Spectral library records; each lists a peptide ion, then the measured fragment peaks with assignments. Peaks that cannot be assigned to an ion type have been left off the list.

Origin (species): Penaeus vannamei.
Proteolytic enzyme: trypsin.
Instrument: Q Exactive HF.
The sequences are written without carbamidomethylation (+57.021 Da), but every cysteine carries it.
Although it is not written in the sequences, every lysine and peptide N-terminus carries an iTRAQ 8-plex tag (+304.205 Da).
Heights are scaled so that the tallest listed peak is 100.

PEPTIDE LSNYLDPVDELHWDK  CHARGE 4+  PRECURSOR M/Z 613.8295
110.07	63	imm H
136.08	30	imm Y
159.09	14	imm W
305.21	28	tag ion
312.15	15	internal DPV
418.29	15	b1
441.20	18	internal PVDE
445.24	13	y4²⁺
451.31	100	y1
566.35	28	y2
623.83	10	y7²⁺
691.34	11	internal PVDELH
721.88	43	y9²⁺
752.42	34	y3
779.39	9	y10²⁺
889.48	21	y4
Posterior probability: 0.99

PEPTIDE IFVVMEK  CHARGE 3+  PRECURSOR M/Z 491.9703
104.05	34	imm M
418.30	91	b1
451.32	100	y1
537.37	11	a2
562.35	16	y2-H2O
565.36	100	b2
580.36	45	y2
636.44	13	a3
664.43	74	b3
711.40	31	y3
763.50	24	b4
Posterior probability: 0.99

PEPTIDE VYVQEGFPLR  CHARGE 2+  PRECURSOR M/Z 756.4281
112.09	7	imm R-NH3
136.08	8	imm Y
158.09	10	y1-NH3
175.12	58	y1
183.15	11	internal PL-CO
211.14	11	internal PL
357.18	6	internal VQE
368.23	46	y3-NH3
376.28	21	a1
385.26	17	y3
404.28	91	b1
539.35	8	a2
567.34	25	b2
589.35	47	y5
666.41	16	b3
718.39	9	y6
794.47	7	b4
829.43	8	y7-NH3
846.45	24	y7
923.52	6	b5
945.52	27	y8
980.54	13	b6
1108.58	91	y9
1127.59	10	b7
1207.64	100	b8-NH3
Posterior probability: 0.99

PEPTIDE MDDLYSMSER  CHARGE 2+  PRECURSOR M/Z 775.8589
104.05	11	imm M
136.08	100	imm Y
175.12	36	y1
436.25	12	b1
523.29	7	a2
551.28	16	b2
609.27	8	y5
666.30	16	b3
779.39	8	b4
885.41	18	y7
1000.44	16	y8
1115.47	12	y9
Posterior probability: 0.99

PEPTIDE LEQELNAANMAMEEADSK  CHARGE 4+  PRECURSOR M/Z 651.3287
102.06	32	imm E
104.05	24	imm M
257.12	8	internal NAA
317.13	10	internal ANM
418.29	40	b1
451.31	100	y1
538.35	36	y2
547.34	28	b2
653.37	32	y3
675.40	22	b3
724.41	18	y4
804.44	42	b4
917.51	19	b5
Posterior probability: 0.99

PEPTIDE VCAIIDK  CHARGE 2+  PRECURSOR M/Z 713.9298
404.28	90	b1
451.31	100	y1
564.31	14	b2
566.35	25	y2
617.33	24	b3-H2O
635.34	33	b3
679.43	15	y3
748.43	31	b4
976.54	25	b6
1023.58	23	y6
Posterior probability: 0.99